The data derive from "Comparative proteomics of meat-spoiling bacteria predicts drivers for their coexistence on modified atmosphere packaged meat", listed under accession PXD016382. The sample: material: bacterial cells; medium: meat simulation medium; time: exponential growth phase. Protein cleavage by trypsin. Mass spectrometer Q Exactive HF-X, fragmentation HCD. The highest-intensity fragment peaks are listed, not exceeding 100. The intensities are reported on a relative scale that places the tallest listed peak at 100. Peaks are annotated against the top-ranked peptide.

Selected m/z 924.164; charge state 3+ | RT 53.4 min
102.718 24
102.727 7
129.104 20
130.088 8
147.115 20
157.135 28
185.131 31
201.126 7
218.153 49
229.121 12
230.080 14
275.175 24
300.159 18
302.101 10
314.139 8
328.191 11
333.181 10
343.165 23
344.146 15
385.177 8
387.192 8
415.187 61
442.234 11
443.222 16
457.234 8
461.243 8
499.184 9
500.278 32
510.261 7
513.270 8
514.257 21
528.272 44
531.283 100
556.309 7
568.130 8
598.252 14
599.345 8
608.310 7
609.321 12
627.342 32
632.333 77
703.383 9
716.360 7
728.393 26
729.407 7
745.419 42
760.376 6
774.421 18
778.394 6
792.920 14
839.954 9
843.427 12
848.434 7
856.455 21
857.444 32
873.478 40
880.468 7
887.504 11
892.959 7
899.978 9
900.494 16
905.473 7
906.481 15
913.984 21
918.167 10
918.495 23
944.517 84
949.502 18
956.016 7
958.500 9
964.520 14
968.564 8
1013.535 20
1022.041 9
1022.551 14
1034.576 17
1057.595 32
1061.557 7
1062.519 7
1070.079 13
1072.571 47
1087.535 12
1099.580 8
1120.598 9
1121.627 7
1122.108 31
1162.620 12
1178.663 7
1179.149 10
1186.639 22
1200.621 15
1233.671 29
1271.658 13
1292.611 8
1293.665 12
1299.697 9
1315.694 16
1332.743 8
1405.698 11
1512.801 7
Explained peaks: 147.115 is y_1 +K, 218.153 is y_2 +A, 333.181 is y_3 +D, 531.283 is y_5 +PT, 632.333 is y_6 +T, 745.419 is y_7 +L, 873.478 is y_8 +Q, 944.517 is y_9 +A, 1057.595 is y_10 +I, 1186.639 is y_11 +E, 1315.694 is y_12 +E, 900.494 is y_16(2+), 1022.041 is y_18(2+) +DQ, 1072.571 is y_19(2+) +T, 1122.108 is y_20(2+) +V, 185.131 is b_2 +LA, 300.159 is b_3 +D, 415.187 is b_4 +D, 528.272 is b_5 +L, 627.342 is b_6 +V, 728.393 is b_7 +T, 843.427 is b_8 +D, 1099.580 is b_10 +QK, 792.920 is b_14(2+), 857.444 is b_15(2+) +E, 913.984 is b_16(2+) +I, 949.502 is b_17(2+) +A, 1013.535 is b_18(2+) +Q, 1070.079 is b_19(2+) +L, 1120.598 is b_20(2+) +T, 129.104 is y_1-18, 130.088 is y_1-17, 201.126 is y_2-17, 513.270 is y_5-18, 514.257 is y_5-17, 856.455 is y_8-17, 956.016 is y_17-17(2+), 510.261 is b_5-18, 848.434 is b_15-18(2+), 905.473 is b_16-17(2+), 1061.557 is b_19-17(2+), 157.135 is a_2, 387.192 is a_4, 500.278 is a_5, 599.345 is a_6, 229.121 is internal-DL, 302.101 is internal-ADD, 314.139 is internal-PTD, 328.191 is internal-DLV, 385.177 is internal-PTDA, 442.234 is internal-EIAQ, 443.222 is internal-DDLV, 1022.551 is y_18(2+) 13C
Candidates:
1) LADDLVTDQKDKLEEIAQLTPTDAK (confidence 99%)
Mods: none; Elemental formula: C119H200N30O45; Calculated monoisotopic mass: 2769.4284 Da; Explained intensity: 70%; Backbone bonds with an ion: 20 of 24; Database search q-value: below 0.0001; Observed mass: 2769.470 Da; Order taken from the database: L1-A2, D11-L13, P21-T22